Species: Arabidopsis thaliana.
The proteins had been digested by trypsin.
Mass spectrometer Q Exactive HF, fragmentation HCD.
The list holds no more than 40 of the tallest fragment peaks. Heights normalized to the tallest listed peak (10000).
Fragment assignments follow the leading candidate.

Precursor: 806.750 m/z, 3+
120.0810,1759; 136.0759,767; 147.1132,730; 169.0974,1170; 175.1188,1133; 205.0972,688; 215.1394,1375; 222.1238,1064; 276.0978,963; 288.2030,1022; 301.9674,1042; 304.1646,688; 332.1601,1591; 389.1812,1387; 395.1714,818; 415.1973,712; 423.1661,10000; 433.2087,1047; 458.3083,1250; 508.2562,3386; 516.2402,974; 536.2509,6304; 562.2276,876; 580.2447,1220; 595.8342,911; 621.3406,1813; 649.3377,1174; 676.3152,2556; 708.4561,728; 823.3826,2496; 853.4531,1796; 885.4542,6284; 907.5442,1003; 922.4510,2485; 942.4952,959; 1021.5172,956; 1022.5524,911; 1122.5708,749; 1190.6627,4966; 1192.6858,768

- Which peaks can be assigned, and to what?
  175.1188 y1 | 288.2030 y2 | 458.3083 y4 | 708.4561 y6 | 907.5442 y8 | 1190.6627 y11 | 595.8342 y11++ | 885.4542 y16++ | 205.0972 b2 | 423.1661 b3 | 536.2509 b4 | 649.3377 b5 | 1122.5708 b20++ | 853.4531 y16-CH4SO++ | 395.1714 a3 | 508.2562 a4 | 621.3406 a5 | 169.0974 int. PA | 276.0978 int. GW[Dioxidation] | 304.1646 int. W[Dioxidation]I-CO | 332.1601 int. W[Dioxidation]I | 389.1812 int. GW[Dioxidation]I | 433.2087 int. PAYT | 580.2447 int. PAYTM[Oxidation] | 120.0810 imm F | 136.0759 imm Y

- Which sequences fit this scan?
  FGW[Dioxidation]IIPAYTM[Oxidation]PADAQHIAVLR
Confidence: strong